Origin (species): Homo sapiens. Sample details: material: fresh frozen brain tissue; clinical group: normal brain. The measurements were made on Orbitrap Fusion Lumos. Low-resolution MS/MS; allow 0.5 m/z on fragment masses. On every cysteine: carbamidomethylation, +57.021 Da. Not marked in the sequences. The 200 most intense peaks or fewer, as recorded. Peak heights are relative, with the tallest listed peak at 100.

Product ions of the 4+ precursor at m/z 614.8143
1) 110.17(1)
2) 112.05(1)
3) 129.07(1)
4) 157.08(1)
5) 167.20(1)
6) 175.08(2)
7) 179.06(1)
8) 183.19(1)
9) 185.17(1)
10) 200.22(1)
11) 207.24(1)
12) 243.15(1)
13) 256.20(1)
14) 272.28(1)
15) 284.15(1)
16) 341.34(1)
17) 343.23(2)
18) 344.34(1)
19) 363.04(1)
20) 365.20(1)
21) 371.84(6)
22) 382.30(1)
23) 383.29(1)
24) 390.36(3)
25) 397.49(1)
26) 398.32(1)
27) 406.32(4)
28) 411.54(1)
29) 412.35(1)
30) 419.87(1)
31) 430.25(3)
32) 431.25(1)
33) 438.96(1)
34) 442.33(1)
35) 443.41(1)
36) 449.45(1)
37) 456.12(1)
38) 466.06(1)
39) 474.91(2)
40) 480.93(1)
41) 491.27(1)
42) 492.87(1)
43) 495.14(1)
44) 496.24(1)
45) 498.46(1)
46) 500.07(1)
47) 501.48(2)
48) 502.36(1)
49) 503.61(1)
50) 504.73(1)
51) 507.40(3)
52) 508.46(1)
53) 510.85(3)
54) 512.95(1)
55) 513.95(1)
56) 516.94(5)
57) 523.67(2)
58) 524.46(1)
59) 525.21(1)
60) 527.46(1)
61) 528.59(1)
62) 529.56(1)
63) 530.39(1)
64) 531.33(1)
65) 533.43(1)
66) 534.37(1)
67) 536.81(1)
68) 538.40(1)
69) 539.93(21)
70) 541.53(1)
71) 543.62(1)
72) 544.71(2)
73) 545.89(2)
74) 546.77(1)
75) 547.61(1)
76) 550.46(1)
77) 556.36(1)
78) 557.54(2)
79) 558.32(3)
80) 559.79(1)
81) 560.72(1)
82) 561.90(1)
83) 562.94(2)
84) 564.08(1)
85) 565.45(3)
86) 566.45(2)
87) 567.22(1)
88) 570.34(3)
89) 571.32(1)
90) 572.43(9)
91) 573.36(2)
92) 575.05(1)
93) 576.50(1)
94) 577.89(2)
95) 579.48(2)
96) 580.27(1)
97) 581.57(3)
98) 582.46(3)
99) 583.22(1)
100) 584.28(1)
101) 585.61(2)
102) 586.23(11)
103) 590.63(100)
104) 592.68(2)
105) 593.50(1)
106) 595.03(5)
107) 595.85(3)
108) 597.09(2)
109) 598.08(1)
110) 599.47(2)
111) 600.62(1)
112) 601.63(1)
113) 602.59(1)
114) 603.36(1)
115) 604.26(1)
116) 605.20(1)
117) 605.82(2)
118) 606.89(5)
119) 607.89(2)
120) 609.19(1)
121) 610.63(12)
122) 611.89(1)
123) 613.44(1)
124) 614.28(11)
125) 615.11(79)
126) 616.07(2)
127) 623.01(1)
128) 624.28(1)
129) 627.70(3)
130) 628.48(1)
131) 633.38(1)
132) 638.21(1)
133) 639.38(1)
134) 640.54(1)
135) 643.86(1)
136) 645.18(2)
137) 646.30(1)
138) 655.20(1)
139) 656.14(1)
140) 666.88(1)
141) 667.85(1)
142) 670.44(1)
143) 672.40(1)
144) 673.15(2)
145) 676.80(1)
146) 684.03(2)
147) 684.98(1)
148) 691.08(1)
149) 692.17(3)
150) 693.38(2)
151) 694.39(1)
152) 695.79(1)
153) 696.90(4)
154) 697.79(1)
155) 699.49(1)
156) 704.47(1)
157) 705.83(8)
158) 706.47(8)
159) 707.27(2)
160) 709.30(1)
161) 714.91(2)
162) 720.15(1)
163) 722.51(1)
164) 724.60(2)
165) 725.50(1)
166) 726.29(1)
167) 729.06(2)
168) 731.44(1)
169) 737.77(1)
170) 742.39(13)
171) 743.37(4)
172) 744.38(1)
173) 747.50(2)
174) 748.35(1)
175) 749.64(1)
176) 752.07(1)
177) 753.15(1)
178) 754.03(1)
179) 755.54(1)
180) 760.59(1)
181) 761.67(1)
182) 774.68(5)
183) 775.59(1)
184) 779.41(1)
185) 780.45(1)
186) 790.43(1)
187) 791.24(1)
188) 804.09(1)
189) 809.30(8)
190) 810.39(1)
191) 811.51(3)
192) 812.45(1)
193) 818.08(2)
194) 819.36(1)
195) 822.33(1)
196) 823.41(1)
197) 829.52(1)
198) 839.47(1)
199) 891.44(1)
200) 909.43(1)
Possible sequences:
#1 AQGIRPRPPPAAPTHS[+79.9663]PSQSPAR | 75%
#2 AQGIRPRPPPAAPTHSPS[+79.9663]QSPAR | 15%
Protein: Copine-5 (CPNE5, Q9HCH3)
Position in protein: 560-582
Fragment assignments under the best match: 343.23 y3; 371.84 y7²⁺; 390.36 b7²⁺; 406.32 y8-H3PO4²⁺; 430.25 y4; 431.25 y4 M+1; 539.93 b16-H3PO4³⁺; 558.32 y5; 572.43 b16³⁺; 590.63 prec-H3PO4⁴⁺; 606.89 b12²⁺; 610.63 prec-H2O⁴⁺; 705.83 b14²⁺; 742.39 y7 or y14²⁺; 774.68 b15²⁺; 811.51 y8-H3PO4; 812.45 y8-H3PO4 M+1